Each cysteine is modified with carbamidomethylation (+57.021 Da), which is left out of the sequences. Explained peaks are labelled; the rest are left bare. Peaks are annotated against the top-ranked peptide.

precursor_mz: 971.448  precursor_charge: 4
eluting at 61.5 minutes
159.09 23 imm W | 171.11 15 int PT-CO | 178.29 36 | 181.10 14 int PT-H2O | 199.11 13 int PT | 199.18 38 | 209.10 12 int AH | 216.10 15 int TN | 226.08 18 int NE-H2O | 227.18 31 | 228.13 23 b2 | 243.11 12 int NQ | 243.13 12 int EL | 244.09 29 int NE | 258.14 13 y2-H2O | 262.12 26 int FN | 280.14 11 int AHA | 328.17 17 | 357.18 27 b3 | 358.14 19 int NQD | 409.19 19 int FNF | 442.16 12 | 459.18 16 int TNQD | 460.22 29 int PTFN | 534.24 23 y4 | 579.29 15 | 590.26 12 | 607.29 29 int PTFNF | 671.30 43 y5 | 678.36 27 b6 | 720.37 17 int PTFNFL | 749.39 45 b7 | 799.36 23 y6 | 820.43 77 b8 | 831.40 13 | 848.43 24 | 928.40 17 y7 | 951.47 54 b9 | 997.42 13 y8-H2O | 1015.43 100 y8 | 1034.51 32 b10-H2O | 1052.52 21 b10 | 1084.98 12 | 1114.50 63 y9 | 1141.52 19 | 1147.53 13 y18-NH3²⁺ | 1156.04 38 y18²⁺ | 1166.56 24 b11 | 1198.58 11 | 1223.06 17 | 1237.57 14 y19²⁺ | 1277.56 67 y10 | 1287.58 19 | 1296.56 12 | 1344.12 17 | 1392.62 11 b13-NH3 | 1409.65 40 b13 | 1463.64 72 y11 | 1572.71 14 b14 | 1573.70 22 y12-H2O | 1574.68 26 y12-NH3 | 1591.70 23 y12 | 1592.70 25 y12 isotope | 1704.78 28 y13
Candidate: INELAHAAMTNQDYPTFNFLQWYVSEQHEEEK
Chance of being right: 99%
Formula: C174H248N44O56S | Share of listed intensity explained: 81% | Bond coverage: 20 of 31 | Organism: Escherichia coli | Neutral mass: 3881.763 Da | Stretches of unproven order: I1-N2, L4-H6, Q12-D13, P15-F19, E29-K32

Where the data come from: The biological source of the sample is Escherichia coli. The proteins had been digested by trypsin. Analysis was carried out on Orbitrap Fusion Lumos.